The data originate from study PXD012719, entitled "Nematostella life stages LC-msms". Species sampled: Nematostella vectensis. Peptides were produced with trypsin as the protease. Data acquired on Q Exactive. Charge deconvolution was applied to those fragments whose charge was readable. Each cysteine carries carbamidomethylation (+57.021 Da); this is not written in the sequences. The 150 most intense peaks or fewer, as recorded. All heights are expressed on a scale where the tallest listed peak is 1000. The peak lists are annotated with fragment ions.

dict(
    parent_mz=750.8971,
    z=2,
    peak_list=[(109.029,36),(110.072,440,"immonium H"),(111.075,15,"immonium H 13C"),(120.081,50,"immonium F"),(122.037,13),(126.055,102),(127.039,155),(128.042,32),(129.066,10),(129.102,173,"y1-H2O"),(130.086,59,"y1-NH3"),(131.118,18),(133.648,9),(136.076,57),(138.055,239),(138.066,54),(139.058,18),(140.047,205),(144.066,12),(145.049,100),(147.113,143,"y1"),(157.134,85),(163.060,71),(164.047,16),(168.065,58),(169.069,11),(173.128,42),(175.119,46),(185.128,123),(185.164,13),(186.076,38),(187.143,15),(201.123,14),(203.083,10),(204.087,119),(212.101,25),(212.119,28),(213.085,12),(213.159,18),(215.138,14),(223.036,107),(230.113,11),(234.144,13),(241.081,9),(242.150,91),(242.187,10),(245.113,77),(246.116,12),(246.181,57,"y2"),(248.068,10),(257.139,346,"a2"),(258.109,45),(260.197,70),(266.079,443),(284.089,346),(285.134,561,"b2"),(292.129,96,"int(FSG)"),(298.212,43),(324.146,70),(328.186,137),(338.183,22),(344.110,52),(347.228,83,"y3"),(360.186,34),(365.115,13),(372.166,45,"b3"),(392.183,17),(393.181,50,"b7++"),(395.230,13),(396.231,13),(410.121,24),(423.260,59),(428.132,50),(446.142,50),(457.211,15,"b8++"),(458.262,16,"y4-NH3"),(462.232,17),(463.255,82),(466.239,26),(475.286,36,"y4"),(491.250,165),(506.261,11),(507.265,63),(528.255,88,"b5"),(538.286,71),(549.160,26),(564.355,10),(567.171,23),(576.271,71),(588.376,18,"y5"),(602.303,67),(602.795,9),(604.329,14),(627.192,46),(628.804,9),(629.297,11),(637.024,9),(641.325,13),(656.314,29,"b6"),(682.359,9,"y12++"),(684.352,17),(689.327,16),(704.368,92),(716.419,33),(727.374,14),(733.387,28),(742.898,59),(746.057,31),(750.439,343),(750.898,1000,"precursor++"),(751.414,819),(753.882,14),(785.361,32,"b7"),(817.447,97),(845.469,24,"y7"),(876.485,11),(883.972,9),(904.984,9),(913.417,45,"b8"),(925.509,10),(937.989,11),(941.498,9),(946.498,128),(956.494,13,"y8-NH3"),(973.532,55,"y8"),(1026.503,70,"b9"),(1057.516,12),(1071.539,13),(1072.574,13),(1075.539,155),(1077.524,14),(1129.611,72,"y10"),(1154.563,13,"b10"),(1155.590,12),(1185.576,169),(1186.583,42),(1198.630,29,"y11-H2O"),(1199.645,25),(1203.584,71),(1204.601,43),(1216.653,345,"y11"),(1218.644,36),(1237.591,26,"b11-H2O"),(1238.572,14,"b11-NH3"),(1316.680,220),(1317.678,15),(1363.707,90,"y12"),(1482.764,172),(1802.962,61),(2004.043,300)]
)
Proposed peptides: {"HFSGVQEQLQTVK": "99%"}
PTMs: none; Calculated monoisotopic mass: 1499.7732 Da; Protein match: Prolyl 4-hydroxylase alpha subunit Fe(2+) 2OG dioxygenase domain-containing protein (NEMVEDRAFT_v1g240746, A7RUA0); Species: Nematostella vectensis; Neutral mass: 1499.780 Da; Stretches of unproven order: G4-V5